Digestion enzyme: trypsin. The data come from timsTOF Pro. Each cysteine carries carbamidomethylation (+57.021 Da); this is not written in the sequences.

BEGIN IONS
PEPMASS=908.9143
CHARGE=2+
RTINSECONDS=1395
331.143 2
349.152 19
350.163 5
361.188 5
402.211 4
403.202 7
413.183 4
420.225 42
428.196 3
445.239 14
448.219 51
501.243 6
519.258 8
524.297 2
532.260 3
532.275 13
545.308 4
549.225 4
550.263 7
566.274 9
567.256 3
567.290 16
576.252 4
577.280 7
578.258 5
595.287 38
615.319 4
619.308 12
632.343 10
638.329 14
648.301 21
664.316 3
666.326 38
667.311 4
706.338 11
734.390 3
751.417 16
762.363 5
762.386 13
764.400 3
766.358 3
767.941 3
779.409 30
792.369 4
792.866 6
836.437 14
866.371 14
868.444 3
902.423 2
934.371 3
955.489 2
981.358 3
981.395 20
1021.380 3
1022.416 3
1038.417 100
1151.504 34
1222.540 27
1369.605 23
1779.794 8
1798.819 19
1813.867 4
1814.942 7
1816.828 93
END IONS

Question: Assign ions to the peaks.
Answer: 445.239: y4, 532.275: y5, 619.308: y6, 706.338: y7, 866.371: y8, 981.395: y9, 1038.417: y10, 1151.504: y11, 576.252: y11 2+, 1222.540: y12, 1369.605: y13, 349.152: b3, 448.219: b4, 595.287: b5, 666.326: b6, 779.409: b7, 836.437: b8, 1021.380: y10-NH3, 567.256: y11-H2O 2+, 331.143: b3-H2O, 577.280: b5-H2O, 578.258: b5-NH3, 762.386: b7-NH3, 420.225: a4, 567.290: a5, 638.329: a6, 751.417: a7, 1816.828: prec, 361.188: int NVF

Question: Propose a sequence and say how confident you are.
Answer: FSNVFAIGDCSSSPNSK
Conf.: 99%
Not ruled out: n/a